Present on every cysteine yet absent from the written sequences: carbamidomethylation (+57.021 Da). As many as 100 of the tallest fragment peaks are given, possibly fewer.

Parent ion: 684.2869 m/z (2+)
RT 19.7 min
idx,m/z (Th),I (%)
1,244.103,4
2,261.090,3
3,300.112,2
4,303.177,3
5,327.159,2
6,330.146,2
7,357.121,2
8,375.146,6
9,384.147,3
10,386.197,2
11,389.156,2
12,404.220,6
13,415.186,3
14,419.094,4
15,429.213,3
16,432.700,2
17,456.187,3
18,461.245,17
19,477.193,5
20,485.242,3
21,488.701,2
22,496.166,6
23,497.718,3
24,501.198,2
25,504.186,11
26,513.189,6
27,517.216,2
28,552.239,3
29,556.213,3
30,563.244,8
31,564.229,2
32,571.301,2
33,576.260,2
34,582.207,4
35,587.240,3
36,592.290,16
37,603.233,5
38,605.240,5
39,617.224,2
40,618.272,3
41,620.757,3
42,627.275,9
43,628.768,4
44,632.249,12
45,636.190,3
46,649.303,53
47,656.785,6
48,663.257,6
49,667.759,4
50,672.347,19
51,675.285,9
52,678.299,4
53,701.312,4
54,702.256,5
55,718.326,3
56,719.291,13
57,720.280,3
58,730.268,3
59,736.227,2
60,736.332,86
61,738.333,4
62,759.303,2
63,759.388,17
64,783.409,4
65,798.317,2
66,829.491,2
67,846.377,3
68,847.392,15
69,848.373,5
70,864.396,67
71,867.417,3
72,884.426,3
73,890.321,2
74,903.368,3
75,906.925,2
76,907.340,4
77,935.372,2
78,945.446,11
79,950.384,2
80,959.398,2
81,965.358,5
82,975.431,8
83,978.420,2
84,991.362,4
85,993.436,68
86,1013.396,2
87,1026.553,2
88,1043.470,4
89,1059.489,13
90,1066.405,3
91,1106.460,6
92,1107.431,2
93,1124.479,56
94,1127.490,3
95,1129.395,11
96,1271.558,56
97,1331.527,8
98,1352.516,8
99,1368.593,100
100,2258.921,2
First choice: GWMEQSGMGTGAR - confident, 99%
Modified residues: none | Calculated mass: 1366.5758 Da | Explained intensity: 49% | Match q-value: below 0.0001 | Neutral mass: 1366.559 Da | Residues whose order the peaks leave open: G1-W2, G11-R13
Peak annotations:
* 736.332 = y8
* 993.436 = y10
* 864.396 = y9
* 1124.479 = y11
* 649.303 = y7
* 461.245 = y5
* 592.290 = y6
* 719.291 = b6
* 632.249 = b5
* 504.186 = b4
* 675.285 = prec-18^2
* 975.431 = y10-18
* 404.220 = y4
* 375.146 = b3
* 1106.460 = y11-18
* 702.256 = b6-17
* 907.340 = b8
* 718.326 = y8-18
* 846.377 = y9-18
* 303.177 = y3
* 261.090 = ME internal
* 432.700 = y9^2
* 890.321 = b8-17

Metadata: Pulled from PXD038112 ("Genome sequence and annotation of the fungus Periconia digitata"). The biological source of the sample is Periconia digitata. Protease used: trypsin. Spectra were acquired on timsTOF Pro.